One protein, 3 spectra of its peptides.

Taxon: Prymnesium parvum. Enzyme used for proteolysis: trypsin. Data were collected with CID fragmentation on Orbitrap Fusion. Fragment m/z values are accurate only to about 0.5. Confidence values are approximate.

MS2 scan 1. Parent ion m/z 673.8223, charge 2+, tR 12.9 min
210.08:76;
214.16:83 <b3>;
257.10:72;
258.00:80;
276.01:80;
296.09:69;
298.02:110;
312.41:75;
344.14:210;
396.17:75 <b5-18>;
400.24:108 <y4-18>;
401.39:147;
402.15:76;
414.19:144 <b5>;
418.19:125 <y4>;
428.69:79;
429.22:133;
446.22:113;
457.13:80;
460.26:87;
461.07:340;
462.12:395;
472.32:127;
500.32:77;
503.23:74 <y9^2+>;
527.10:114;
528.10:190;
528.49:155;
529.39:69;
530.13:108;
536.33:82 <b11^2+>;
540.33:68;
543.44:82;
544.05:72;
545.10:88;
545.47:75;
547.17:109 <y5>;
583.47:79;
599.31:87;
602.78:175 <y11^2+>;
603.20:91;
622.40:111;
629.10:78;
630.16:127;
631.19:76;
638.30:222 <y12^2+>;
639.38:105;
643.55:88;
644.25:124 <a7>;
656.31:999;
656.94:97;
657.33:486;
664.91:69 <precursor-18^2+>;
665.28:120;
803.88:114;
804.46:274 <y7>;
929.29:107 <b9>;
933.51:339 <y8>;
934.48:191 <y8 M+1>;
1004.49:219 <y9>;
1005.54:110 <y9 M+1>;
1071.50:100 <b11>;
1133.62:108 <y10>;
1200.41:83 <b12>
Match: AAAEAEEKEAAEK
Confidence: 99%

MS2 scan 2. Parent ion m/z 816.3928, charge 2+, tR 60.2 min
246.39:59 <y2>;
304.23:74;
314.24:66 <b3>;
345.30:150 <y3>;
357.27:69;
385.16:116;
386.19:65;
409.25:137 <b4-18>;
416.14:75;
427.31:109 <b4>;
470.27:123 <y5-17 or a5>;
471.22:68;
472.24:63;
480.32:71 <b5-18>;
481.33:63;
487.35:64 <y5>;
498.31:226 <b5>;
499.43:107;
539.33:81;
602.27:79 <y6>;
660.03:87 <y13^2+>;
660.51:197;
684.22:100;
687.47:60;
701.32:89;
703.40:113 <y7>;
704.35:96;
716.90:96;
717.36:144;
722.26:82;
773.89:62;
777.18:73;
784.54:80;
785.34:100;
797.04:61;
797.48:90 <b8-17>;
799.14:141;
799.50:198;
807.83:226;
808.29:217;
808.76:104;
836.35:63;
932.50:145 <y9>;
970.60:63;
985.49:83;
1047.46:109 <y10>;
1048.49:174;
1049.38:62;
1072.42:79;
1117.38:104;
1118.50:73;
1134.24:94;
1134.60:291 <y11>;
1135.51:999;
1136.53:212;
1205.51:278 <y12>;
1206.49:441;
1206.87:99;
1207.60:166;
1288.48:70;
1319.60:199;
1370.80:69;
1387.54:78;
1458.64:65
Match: EALLASDNDTDAAVAR
Confidence: 99%

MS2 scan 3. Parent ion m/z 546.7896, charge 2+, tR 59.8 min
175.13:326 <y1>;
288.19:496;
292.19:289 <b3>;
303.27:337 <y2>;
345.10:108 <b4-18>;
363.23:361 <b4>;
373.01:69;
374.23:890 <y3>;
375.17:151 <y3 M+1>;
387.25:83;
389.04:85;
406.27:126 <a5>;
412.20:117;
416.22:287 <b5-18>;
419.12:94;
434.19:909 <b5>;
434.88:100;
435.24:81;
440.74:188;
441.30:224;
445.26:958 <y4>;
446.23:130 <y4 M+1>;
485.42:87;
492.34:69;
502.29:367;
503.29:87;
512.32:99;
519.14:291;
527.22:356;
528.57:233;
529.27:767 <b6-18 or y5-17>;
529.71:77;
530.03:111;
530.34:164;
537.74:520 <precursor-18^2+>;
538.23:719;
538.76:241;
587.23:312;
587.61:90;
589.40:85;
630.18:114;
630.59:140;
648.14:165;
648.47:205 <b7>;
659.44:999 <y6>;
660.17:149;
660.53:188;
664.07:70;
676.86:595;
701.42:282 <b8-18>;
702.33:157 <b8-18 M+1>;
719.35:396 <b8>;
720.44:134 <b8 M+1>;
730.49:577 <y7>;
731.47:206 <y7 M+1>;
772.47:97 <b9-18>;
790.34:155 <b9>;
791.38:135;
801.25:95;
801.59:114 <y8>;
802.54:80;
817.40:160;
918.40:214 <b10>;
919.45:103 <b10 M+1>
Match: SGFAALTAAQR
Confidence: 99%

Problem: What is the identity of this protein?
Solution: Rab-GAP TBC domain-containing protein (AB1Y20_022268, A0AB34JGK5).

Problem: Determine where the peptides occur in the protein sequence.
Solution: EALLASDNDTDAAVAR (28-43), AAAEAEEKEAAEK (180-192), SGFAALTAAQR (1356-1366).

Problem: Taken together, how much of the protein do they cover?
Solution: The protein has 1423 residues and they cover 40 of them (3%).